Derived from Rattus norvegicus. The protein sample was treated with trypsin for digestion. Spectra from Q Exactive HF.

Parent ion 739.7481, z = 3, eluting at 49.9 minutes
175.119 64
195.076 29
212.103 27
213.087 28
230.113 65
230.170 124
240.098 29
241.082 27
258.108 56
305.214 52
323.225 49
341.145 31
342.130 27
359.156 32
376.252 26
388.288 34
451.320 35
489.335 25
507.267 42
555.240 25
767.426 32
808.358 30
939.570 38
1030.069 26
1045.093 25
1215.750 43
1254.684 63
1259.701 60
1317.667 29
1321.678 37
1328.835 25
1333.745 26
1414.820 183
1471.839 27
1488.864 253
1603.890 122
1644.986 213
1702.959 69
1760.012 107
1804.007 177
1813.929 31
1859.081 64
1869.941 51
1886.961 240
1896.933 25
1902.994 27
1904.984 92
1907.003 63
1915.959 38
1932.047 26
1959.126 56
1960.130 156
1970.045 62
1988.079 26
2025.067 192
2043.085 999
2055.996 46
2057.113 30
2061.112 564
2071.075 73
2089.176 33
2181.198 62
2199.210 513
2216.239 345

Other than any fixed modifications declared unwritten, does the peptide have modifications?
Yes, the following: carbamidomethylation on C6, a TMTpro tag on K8 and a TMTpro tag on K9.

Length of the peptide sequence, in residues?
13 residues.

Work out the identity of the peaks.
y1 +R	175.12
y4 +FNA	507.27
y5 +K[TMTpro]	939.57
y8 +C[Carbamidomethyl]LK[TMTpro]	1644.99
y9 +D	1760.01
y10 +V	1859.08
y11 +T	1960.13
y12 +E	2089.18
y12++	1045.09
b2 +QE	258.11
b3 +T	359.16
b2-H2O	240.10
b2-NH3	241.08
b3-H2O	341.15
b3-NH3	342.13
b5-H2O	555.24
a2	230.11
whole tag	305.21

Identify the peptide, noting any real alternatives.
QETVDC[Carbamidomethyl]LK[TMTpro]K[TMTpro]FNAR [firm]

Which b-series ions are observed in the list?
b2 and b3.

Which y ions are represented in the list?
y1, y4, y5, y8, y9, y10, y11 and y12.